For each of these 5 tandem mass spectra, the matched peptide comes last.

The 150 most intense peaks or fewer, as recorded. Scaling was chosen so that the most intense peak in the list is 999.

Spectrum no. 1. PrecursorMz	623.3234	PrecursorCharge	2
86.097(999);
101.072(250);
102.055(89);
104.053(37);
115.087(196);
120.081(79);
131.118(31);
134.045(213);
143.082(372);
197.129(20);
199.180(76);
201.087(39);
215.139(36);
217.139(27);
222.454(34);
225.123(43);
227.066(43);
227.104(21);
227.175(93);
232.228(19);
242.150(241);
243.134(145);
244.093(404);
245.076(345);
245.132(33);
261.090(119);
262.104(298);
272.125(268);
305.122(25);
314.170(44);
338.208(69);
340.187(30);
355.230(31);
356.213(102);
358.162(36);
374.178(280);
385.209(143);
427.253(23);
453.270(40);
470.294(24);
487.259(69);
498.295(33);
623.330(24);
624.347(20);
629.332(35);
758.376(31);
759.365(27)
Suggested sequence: AAELLMELLQD
Confidence in the match: secure, 99%
Mods: none | Precursor neutral mass: 1244.632 Da | Peptide ends: one end was not made by the enzyme
Peak identities:
- imm(L/I), 86.097
- imm(Q), 101.072
- imm(E), 102.055
- imm(M), 104.053
- a2, 115.087
- y1, 134.045
- b2, 143.082
- LL-CO internal, 199.180
- AE internal, 201.087
- EL-CO internal, 215.139
- LM-CO internal, 217.139
- EL-H2O internal, 225.123
- LL internal, 227.175
- LQ internal, 242.150
- EL internal, 243.134
- y2-H2O, 244.093
- y2-NH3, 245.076
- LM internal, 245.132
- ME internal, 261.090
- y2, 262.104
- b3, 272.125
- AEL internal, 314.170
- y3-NH3, 358.162
- LME internal, 374.178
- b4, 385.209
- AELL internal, 427.253
- ELLM internal, 487.259
- b5, 498.295
- b6, 629.332
- b7, 758.376

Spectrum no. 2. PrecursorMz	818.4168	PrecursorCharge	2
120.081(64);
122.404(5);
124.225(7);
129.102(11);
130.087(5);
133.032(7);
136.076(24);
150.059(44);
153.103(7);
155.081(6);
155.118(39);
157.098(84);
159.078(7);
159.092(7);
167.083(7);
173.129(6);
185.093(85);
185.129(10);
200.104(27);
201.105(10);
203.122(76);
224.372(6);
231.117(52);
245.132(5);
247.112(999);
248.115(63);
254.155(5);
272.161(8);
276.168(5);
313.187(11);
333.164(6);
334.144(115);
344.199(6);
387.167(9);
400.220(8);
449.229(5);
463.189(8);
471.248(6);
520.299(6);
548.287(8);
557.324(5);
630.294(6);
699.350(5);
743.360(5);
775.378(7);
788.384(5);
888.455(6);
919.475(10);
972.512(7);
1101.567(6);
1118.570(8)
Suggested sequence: VMLGFGNSLAQIASPM
Confidence in the match: probable, 90%
Mods: none | Precursor neutral mass: 1634.819 Da | Peptide ends: one end was not made by the enzyme
Peak identities:
- imm(F), 120.081
- y1, 150.059
- SP-CO internal, 157.098
- AS internal, 159.078
- SP-H2O internal, 167.083
- SP internal, 185.093
- LA internal, 185.129
- AQ internal, 200.104
- a2, 203.122
- b2, 231.117
- ML internal, 245.132
- y2, 247.112
- y2 13C, 248.115
- SLA internal, 272.161
- LAQ internal, 313.187
- y3, 334.144
- b3, 344.199
- SLAQ internal, 400.220
- a5, 520.299
- b5, 548.287
- y7-H2O, 699.350
- b8-H2O, 788.384
- b9, 919.475
- b11, 1118.570

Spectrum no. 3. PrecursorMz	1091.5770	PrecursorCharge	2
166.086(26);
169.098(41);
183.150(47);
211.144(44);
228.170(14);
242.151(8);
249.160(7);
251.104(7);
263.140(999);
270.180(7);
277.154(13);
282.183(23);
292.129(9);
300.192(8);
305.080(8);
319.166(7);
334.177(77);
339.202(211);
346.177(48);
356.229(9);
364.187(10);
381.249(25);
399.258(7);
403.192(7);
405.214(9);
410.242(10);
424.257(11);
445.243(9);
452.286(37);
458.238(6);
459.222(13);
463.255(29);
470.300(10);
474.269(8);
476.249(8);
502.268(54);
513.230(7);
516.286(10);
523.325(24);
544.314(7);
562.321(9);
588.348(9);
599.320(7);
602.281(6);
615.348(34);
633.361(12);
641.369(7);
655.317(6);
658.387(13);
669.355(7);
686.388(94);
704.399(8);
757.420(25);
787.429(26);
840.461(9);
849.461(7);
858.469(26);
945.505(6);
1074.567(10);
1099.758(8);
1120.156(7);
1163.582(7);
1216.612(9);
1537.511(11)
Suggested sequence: YSIVVAATASEAAPLQYLAPF
Confidence in the match: probable, 90%
Mods: none | Precursor neutral mass: 2181.139 Da | Peptide ends: one end was not made by the enzyme
Peak identities:
- y1, 166.086
- AP internal, 169.098
- PL-CO internal, 183.150
- PL internal, 211.144
- LQ internal, 242.151
- YL-CO internal, 249.160
- b2, 251.104
- y2, 263.140
- VVA internal, 270.180
- YL internal, 277.154
- APL internal, 282.183
- QY internal, 292.129
- SIV internal, 300.192
- y3, 334.177
- PLQ internal, 339.202
- b3-H2O, 346.177
- b3, 364.187
- SIVV internal, 399.258
- LQY internal, 405.214
- APLQ internal, 410.242
- b4-H2O, 445.243
- b4, 463.255
- QYLA internal, 476.249
- PLQY internal, 502.268
- b5-H2O, 544.314
- b5, 562.321
- b6-H2O, 615.348
- b6, 633.361
- b7-H2O, 686.388
- b7, 704.399
- b8-H2O, 787.429
- b9-H2O, 858.469
- b10-H2O, 945.505
- b13-H2O, 1216.612

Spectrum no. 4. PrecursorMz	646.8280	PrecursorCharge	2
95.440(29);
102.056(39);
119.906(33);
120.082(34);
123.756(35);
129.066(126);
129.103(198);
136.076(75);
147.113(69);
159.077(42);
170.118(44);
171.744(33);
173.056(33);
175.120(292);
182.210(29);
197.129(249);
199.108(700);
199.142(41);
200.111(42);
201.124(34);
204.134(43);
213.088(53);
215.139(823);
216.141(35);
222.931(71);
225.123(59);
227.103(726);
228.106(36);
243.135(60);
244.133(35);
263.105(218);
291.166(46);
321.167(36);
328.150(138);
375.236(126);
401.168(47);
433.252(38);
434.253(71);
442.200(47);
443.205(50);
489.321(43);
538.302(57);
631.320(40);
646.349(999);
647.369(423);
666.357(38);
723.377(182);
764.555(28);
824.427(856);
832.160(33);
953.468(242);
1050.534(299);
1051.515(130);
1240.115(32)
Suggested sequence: EIPETGQYTVR
Confidence in the match: secure, 99%
Mods: none | Precursor neutral mass: 1291.641 Da | Peptide ends: one end was not made by the enzyme
Peak identities:
- a1, 102.056
- imm(Y), 136.076
- TG internal, 159.077
- y1, 175.120
- PE-CO internal, 199.108
- PE-CO internal 13C, 200.111
- TV internal, 201.124
- a2, 215.139
- a2 13C, 216.141
- b2-H2O, 225.123
- PE internal, 227.103
- PE internal 13C, 228.106
- b2, 243.135
- PET internal, 328.150
- y3, 375.236
- y4, 538.302
- y5, 666.357
- y6, 723.377
- y7, 824.427
- y8, 953.468
- y9, 1050.534

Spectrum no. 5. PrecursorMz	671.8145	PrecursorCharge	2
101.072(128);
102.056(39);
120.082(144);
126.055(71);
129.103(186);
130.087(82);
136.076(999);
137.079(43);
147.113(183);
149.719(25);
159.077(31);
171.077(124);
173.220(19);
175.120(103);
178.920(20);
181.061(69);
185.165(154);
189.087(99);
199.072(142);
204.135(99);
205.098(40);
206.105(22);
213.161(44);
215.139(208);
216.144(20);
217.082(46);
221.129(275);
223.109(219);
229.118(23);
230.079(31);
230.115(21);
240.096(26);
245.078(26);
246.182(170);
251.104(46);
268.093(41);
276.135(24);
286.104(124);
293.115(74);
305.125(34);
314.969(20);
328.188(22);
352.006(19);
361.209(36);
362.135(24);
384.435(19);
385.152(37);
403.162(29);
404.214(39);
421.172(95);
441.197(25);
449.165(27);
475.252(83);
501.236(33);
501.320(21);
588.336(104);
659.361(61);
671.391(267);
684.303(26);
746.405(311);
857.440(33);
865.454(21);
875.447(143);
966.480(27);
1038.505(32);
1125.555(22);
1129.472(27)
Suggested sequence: ESSYESALNDVK picked at isotope +1
Confidence in the match: secure, 99%
Mods: none | Precursor neutral mass: 1341.614 Da (M+1 peak)
Peak identities:
- a1, 102.056
- y1-H2O, 129.103
- y1-NH3, 130.087
- imm(Y), 136.076
- imm(Y) 13C, 137.079
- y1, 147.113
- SA internal, 159.077
- a2, 189.087
- b2-H2O, 199.072
- b2, 217.082
- SY-CO internal, 223.109
- ND internal, 230.079
- y2, 246.182
- SY internal, 251.104
- b3-H2O, 286.104
- YE internal, 293.115
- y3, 361.209
- b4-H2O, 449.165
- y4, 475.252
- y5, 588.336
- y7, 746.405
- y8-H2O, 857.440
- y8, 875.447
- y9, 1038.505

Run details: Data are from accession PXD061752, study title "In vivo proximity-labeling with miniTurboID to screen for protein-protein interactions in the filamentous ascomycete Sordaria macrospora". The sample was obtained from Sordaria macrospora. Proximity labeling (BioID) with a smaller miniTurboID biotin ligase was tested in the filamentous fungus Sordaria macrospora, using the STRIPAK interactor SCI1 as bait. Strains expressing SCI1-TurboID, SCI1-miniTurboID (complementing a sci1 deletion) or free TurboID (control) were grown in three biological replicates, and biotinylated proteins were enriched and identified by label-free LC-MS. The digesting enzyme was trypsin. MS instrument: Q Exactive HF. Charge deconvolution was applied to those fragments whose charge was readable.